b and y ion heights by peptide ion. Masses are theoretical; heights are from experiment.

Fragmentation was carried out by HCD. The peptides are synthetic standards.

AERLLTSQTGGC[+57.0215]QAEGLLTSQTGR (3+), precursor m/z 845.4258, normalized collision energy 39
175.12 -> I=31 [y_1+]
201.09 -> I=15 [b_2+]
232.14 -> I=16 [y_2+]
333.19 -> I=21 [y_3+]
357.19 -> I=37 [b_3+]
450.25 -> I=3 [b_8++]
461.25 -> I=17 [y_4+]
470.27 -> I=17 [b_4+]
500.77 -> I=4 [b_9++]
548.28 -> I=61 [y_5+]
583.36 -> I=44 [b_5+]
637.81 -> I=3 [b_12++]
649.33 -> I=99 [y_6+]
684.40 -> I=30 [b_6+]
762.41 -> I=86 [y_7+]
771.44 -> I=17 [b_7+]
875.49 -> I=20 [y_8+]
899.49 -> I=35 [b_8+]
932.52 -> I=100 [y_9+]
1000.54 -> I=18 [b_9+]
1057.56 -> I=13 [b_10+]
1061.56 -> I=48 [y_10+]
1089.54 -> I=4 [y_21++]
1114.59 -> I=32 [b_11+]
1132.60 -> I=37 [y_11+]
1260.65 -> I=8 [y_12+]
1274.62 -> I=7 [b_12+]
1402.67 -> I=6 [b_13+]
1420.68 -> I=3 [y_13+]
1473.71 -> I=3 [b_14+]

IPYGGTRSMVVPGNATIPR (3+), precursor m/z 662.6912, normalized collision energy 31
175.12 -> I=4 [y_1+]
211.14 -> I=12 [b_2+]
272.17 -> I=7 [y_2+]
385.26 -> I=3 [y_3+]
413.23 -> I=69 [y_8++]
462.77 -> I=6 [y_9++]
482.24 -> I=6 [b_9++]
486.30 -> I=10 [y_4+]
531.77 -> I=11 [b_10++]
557.34 -> I=7 [y_5+]
581.31 -> I=9 [b_11++]
671.38 -> I=11 [y_6+]
728.40 -> I=22 [y_7+]
778.42 -> I=6 [y_15++]
806.93 -> I=51 [y_16++]
825.46 -> I=100 [y_8+]
888.46 -> I=90 [y_17++]
924.53 -> I=6 [y_9+]
936.99 -> I=71 [y_18++]
963.47 -> I=4 [b_9+]
1062.54 -> I=11 [b_10+]
1161.61 -> I=17 [b_11+]

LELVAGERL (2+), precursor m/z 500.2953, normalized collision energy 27
132.10 -> I=5 [y_1+]
243.13 -> I=91 [b_2+]
288.20 -> I=3 [y_2+]
322.69 -> I=1 [y_6++]
356.22 -> I=35 [b_3+]
379.23 -> I=3 [y_7++]
417.25 -> I=2 [y_3+]
434.75 -> I=1 [b_8++]
443.75 -> I=1 [y_8++]
455.29 -> I=6 [b_4+]
474.27 -> I=35 [y_4+]
545.30 -> I=100 [y_5+]
644.37 -> I=66 [y_6+]
757.46 -> I=99 [y_7+]
868.49 -> I=4 [b_8+]
886.50 -> I=16 [y_8+]

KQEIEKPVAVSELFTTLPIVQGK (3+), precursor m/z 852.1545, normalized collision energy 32
147.11 -> I=5 [y_1+]
204.13 -> I=11 [y_2+]
257.16 -> I=4 [b_2+]
321.20 -> I=3 [y_6++]
332.19 -> I=21 [y_3+]
386.20 -> I=5 [b_3+]
431.26 -> I=23 [y_4+]
476.78 -> I=3 [b_8++]
499.29 -> I=11 [b_4+]
512.30 -> I=5 [b_9++]
561.83 -> I=6 [b_10++]
605.35 -> I=4 [b_11++]
628.33 -> I=15 [b_5+]
641.40 -> I=100 [y_6+]
669.87 -> I=20 [b_12++]
726.41 -> I=17 [b_13++]
754.48 -> I=21 [y_7+]
756.43 -> I=15 [b_6+]
799.94 -> I=8 [b_14++]
850.47 -> I=2 [b_15++]
853.48 -> I=2 [b_7+]
855.53 -> I=28 [y_8+]
900.99 -> I=3 [b_16++]
952.55 -> I=8 [b_8+]
956.58 -> I=42 [y_9+]
1023.58 -> I=5 [b_9+]
1103.65 -> I=35 [y_10+]
1122.65 -> I=9 [b_10+]
1149.65 -> I=2 [y_21++]
1209.68 -> I=2 [b_11+]
1216.73 -> I=9 [y_11+]
1338.73 -> I=6 [b_12+]
1345.77 -> I=2 [y_12+]
1432.80 -> I=7 [y_13+]
1451.81 -> I=4 [b_13+]
1531.87 -> I=2 [y_14+]

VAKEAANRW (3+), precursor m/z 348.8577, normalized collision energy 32
171.11 -> I=3 [b_2+]
205.10 -> I=3 [y_1+]
361.20 -> I=8 [y_2+]
437.73 -> I=8 [y_7++]
473.25 -> I=2 [y_8++]
475.24 -> I=21 [y_3+]
499.29 -> I=2 [b_5+]
546.28 -> I=26 [y_4+]
617.32 -> I=62 [y_5+]
746.36 -> I=100 [y_6+]
874.45 -> I=2 [y_7+]

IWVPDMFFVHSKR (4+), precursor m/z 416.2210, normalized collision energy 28
175.12 -> I=11 [y_1+]
258.49 -> I=1 [y_6+++]
264.16 -> I=40 [y_4++]
300.17 -> I=73 [b_2+]
303.21 -> I=3 [y_2+]
307.51 -> I=7 [y_7+++]
313.69 -> I=31 [y_5++]
351.19 -> I=1 [y_8+++]
387.22 -> I=88 [y_6++]
390.25 -> I=26 [y_3+]
399.24 -> I=54 [b_3+]
421.88 -> I=8 [y_10+++]
460.76 -> I=100 [y_7++]
496.29 -> I=5 [b_4+]
526.28 -> I=22 [y_8++]
527.30 -> I=53 [y_4+]
583.79 -> I=8 [y_9++]
611.32 -> I=8 [b_5+]
626.37 -> I=28 [y_5+]
632.32 -> I=10 [y_10++]
742.36 -> I=7 [b_6+]
773.44 -> I=10 [y_6+]
920.51 -> I=3 [y_7+]

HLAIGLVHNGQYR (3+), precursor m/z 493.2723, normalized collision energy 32
175.12 -> I=20 [y_1+]
251.15 -> I=76 [b_2+]
322.19 -> I=14 [b_3+]
338.18 -> I=12 [y_2+]
387.69 -> I=71 [y_6++]
421.26 -> I=11 [b_8++]
435.27 -> I=4 [b_4+]
437.22 -> I=16 [y_7++]
492.29 -> I=33 [b_5+]
493.76 -> I=8 [y_8++]
522.27 -> I=30 [y_9++]
523.26 -> I=38 [y_4+]
578.81 -> I=20 [y_10++]
605.38 -> I=40 [b_6+]
614.33 -> I=81 [y_11++]
637.31 -> I=100 [y_5+]
670.88 -> I=20 [y_12++]
704.45 -> I=32 [b_7+]
774.36 -> I=83 [y_6+]
873.43 -> I=29 [y_7+]
986.52 -> I=4 [y_8+]
1043.54 -> I=23 [y_9+]

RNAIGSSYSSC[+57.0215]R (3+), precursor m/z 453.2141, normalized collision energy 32
175.12 -> I=9 [y_1+]
228.14 -> I=3 [b_4++]
255.11 -> I=2 [y_4++]
256.65 -> I=2 [b_5++]
271.15 -> I=4 [b_2+]
335.15 -> I=6 [y_2+]
336.64 -> I=2 [y_5++]
342.19 -> I=33 [b_3+]
422.18 -> I=30 [y_3+]
455.27 -> I=17 [b_4+]
509.21 -> I=100 [y_4+]
512.29 -> I=28 [b_5+]
544.25 -> I=1 [y_10++]
599.33 -> I=14 [b_6+]
672.28 -> I=29 [y_5+]
686.36 -> I=29 [b_7+]
759.31 -> I=10 [y_6+]
846.34 -> I=2 [y_7+]
849.42 -> I=3 [b_8+]
903.36 -> I=6 [y_8+]

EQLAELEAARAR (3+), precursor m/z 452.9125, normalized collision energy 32
175.12 -> I=6 [y_1+]
246.16 -> I=2 [y_2+]
258.11 -> I=6 [b_2+]
272.67 -> I=10 [y_5++]
337.19 -> I=6 [y_6++]
393.73 -> I=39 [y_7++]
458.25 -> I=46 [y_8++]
473.29 -> I=1 [y_4+]
493.77 -> I=100 [y_9++]
544.33 -> I=3 [y_5+]
550.31 -> I=74 [y_10++]
614.34 -> I=2 [y_11++]
673.37 -> I=3 [y_6+]
786.46 -> I=1 [y_7+]

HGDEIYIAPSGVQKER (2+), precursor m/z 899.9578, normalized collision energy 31
175.12 -> I=8 [y_1+]
195.09 -> I=21 [b_2+]
310.11 -> I=17 [b_3+]
439.16 -> I=33 [b_4+]
552.24 -> I=50 [b_5+]
715.30 -> I=50 [b_6+]
802.92 -> I=4 [y_14++]
803.44 -> I=4 [y_7+]
828.39 -> I=46 [b_7+]
831.43 -> I=12 [y_15++]
899.43 -> I=100 [b_8+]
971.53 -> I=83 [y_9+]
1084.61 -> I=50 [y_10+]
1247.67 -> I=67 [y_11+]
1360.76 -> I=12 [y_12+]
1489.80 -> I=8 [y_13+]
1604.83 -> I=8 [y_14+]
1661.85 -> I=8 [y_15+]

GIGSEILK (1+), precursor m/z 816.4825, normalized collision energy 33
147.11 -> I=28 [y_1+]
171.11 -> I=15 [b_2+]
228.13 -> I=15 [b_3+]
260.20 -> I=62 [y_2+]
315.17 -> I=16 [b_4+]
373.28 -> I=65 [y_3+]
444.21 -> I=100 [b_5+]
502.32 -> I=24 [y_4+]
557.29 -> I=87 [b_6+]
589.36 -> I=18 [y_5+]
646.38 -> I=50 [y_6+]
670.38 -> I=21 [b_7+]
759.46 -> I=5 [y_7+]

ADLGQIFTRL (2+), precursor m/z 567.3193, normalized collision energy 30
132.10 -> I=6 [y_1+]
187.07 -> I=17 [b_2+]
288.20 -> I=11 [y_2+]
300.16 -> I=12 [b_3+]
357.18 -> I=9 [b_4+]
389.25 -> I=22 [y_3+]
474.29 -> I=4 [y_8++]
485.24 -> I=14 [b_5+]
501.77 -> I=4 [b_9++]
536.32 -> I=87 [y_4+]
598.32 -> I=4 [b_6+]
649.40 -> I=78 [y_5+]
777.46 -> I=33 [y_6+]
834.48 -> I=100 [y_7+]
947.57 -> I=17 [y_8+]
1062.59 -> I=2 [y_9+]

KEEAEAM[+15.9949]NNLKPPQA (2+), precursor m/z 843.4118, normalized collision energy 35
218.11 -> I=4 [y_2+]
258.14 -> I=2 [b_2+]
315.17 -> I=31 [y_3+]
387.19 -> I=2 [b_3+]
412.22 -> I=100 [y_4+]
458.22 -> I=2 [b_4+]
540.31 -> I=5 [y_5+]
587.27 -> I=3 [b_5+]
658.30 -> I=3 [b_6+]
686.33 -> I=1 [b_12++]
805.34 -> I=1 [b_7+]
919.38 -> I=1 [b_8+]
1033.43 -> I=2 [b_9+]
1146.51 -> I=2 [b_10+]
1274.60 -> I=2 [b_11+]